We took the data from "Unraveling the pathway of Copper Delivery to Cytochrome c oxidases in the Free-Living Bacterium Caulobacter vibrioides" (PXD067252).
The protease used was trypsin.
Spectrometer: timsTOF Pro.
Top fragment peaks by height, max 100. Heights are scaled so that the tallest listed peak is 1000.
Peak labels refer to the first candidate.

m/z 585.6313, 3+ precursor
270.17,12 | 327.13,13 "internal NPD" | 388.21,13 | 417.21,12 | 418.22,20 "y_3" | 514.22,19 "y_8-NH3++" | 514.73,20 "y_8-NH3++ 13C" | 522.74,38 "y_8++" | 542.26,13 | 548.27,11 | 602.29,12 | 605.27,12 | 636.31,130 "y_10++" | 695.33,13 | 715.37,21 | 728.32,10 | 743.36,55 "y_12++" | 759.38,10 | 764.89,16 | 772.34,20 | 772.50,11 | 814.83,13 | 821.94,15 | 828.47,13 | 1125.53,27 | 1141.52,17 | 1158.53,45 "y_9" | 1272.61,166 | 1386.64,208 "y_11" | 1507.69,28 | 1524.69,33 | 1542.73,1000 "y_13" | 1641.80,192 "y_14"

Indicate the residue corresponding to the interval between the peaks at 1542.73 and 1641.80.
The residue matching the gap of 99.07 is valine (V), residue mass 99.07.

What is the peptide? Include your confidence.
{"IVGVDINPDREEWGR": "99%"}

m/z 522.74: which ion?
What appears at m/z 522.74 is y_8++, namely the last 8 residues (PDREEWGR), charge 2+.

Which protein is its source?
S-(hydroxymethyl)glutathione dehydrogenase (CCNA_02601, A0A0H3CCJ0), residues 214 to 228.

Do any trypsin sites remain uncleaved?
missed=1; after R10.

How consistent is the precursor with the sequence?
Compared with the calculated m/z (585.6322), the error amounts to -1.5 ppm.